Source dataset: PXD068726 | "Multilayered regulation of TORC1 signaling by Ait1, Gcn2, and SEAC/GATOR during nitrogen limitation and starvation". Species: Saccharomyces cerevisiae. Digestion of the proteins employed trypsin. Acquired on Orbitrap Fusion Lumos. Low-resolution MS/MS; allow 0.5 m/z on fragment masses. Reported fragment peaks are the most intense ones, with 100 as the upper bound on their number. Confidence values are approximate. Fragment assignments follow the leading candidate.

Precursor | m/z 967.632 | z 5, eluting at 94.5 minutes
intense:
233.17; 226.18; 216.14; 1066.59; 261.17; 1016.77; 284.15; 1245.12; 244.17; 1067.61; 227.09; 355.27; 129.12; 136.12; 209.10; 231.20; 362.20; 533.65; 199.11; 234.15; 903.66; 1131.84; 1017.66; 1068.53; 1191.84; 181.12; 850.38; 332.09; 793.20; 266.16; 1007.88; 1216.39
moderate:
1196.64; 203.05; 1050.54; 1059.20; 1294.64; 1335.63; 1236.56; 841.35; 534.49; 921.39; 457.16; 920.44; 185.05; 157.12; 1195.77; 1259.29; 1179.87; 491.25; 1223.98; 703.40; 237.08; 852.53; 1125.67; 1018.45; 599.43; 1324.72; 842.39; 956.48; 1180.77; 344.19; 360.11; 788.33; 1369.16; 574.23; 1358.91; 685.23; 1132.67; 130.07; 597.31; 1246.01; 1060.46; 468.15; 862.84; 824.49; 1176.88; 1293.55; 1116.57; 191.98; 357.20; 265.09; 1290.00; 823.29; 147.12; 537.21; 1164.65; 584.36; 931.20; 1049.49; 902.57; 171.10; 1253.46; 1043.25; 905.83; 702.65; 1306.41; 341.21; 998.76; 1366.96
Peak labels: 147.12: y1 +K; 284.15: y2 +H; 355.27: y3 +A; 468.15: y4 +L; 841.35: y7 +MEL; 1066.59: y9 +PQ; 1195.77: y10 +E; 1324.72: y11 +E; 903.66: y15^2; 1016.77: y17^2 +PE; 1245.12: y20^2 +EFT[Phospho]; 244.17: b2 +NE; 341.21: b3 +P; 129.12: y1-18; 266.16: y2-18; 226.18: b2-18; 216.14: a2; 1164.65: b10 or b20-18^2; 1293.55: b11 or y21^2; 136.12: imm Y; 1067.61: y9 M+1
Suggested sequence: NEPYTETEEAEENEKTEPKPEFT[Phospho]PETEHNEEPQMELLAHK
Estimated confidence: 45%
Not ruled out: NEPYTETEEAEENEKT[Phospho]EPKPEFTPETEHNEEPQMELLAHK 25%; NEPYT[Phospho]ETEEAEENEKTEPKPEFTPETEHNEEPQMELLAHK 10%; NEPYTET[Phospho]EEAEENEKTEPKPEFTPETEHNEEPQMELLAHK 10%
Taxon: Saccharomyces cerevisiae